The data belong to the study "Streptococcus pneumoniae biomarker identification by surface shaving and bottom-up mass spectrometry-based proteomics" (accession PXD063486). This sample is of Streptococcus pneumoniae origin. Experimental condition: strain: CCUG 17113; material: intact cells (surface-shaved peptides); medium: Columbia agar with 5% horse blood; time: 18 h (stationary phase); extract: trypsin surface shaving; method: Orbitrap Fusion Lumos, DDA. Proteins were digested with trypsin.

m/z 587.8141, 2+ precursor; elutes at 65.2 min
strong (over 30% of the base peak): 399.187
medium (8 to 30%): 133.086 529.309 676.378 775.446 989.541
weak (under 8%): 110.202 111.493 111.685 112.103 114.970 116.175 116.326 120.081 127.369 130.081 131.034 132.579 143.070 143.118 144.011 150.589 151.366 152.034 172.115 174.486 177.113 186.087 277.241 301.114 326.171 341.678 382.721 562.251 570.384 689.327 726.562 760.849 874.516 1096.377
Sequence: GQDVVFPGVTR (almost certain, 99%)
PTMs: none
Error: -0.5 ppm
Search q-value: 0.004
Protein match: Phosphoglycerate kinase (pgk, Q97S89)
Measured neutral mass: 1173.614 Da
Order not fixed by the main ion series: G1-Q2, P7-R11
Labelled peaks: {"120.08": "imm(F)", "186.09": "b2", "301.11": "b3", "529.31": "y5", "676.38": "y6", "775.45": "y7", "874.52": "y8", "989.54": "y9"}